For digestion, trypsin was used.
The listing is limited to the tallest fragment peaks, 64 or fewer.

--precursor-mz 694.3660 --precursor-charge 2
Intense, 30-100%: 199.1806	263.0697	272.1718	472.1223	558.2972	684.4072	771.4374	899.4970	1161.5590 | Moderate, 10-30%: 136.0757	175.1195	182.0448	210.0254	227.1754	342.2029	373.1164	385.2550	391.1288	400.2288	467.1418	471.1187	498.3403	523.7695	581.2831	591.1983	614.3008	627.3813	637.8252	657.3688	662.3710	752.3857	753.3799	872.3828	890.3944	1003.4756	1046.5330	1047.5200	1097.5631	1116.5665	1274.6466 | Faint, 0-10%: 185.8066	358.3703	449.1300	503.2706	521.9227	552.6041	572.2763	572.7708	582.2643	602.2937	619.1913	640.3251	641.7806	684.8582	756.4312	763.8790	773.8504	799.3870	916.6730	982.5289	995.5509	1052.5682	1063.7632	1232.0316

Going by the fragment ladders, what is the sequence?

The precursor at m/z 694.3660 with charge 2+ has a neutral mass of 1386.717 Da.

y series (read from the C-terminus; start 19.018, water plus a proton):
y1 175.1195: +156.1017 = R
y2 272.1718: +97.0523 = P
y3 385.2550: +113.0832 = L/I
y4 498.3403: +113.0853 = L/I
y5 627.3813: +129.0410 = E
y6 684.4072: +57.0259 = G
y7 771.4374: +87.0302 = S
y8 899.4970: +128.0596 = Q
y9 1046.5330: +147.0360 = M(+15.99)
y10 1161.5590: +115.0260 = D
y11 1274.6466: +113.0876 = L/I
How far from the last y ion to MH+? 113.08 = L/I

The b-ion series, read from the N-terminus, with a start of 1.007 (one proton):
b2 227.1754: +226.1681 = maybe L/I + L/I
b3 342.2029: +115.0275 = D
b 890.3944: +548.1915 = a gap of unknown composition
b 1003.4756: +113.0812 = L/I
b 1116.5665: +113.0909 = L/I
Interval from the last b ion to the full peptide (MH+ less H2O): 253.15 = a gap, perhaps P + R

ILDM[Oxidation]QSGELLPR is the matched peptide, and its calculated mass is 1386.718 Da. The masses do not tell L from I, so that choice is not read from the ladders.

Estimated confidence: firm, 99%
Marked peaks: 272.1718 y2 | 771.4374 y7 | 1161.5590 y10 | 899.4970 y8 | 199.1806 a2 | 263.0697 int(DM[Oxidation]) | 684.4072 y6 | 523.7695 y9(2+) | 1097.5631 y10-CH4SO | 1046.5330 y9 | 498.3403 y4 | 227.1754 b2 | 342.2029 b3 | 385.2550 y3 | 662.3710 p-CH4SO(2+) | 890.3944 b8 | 1274.6466 y11 | 1116.5665 b10 | 581.2831 y10(2+) | 1003.4756 b9 | 637.8252 y11(2+) | 391.1288 int(DM[Oxidation]Q) | 872.3828 b8-H2O | 175.1195 y1 | 627.3813 y5 | 572.2763 y10-H2O(2+) | 982.5289 y9-CH4SO | 572.7708 y10-NH3(2+) | 1052.5682 b10-CH4SO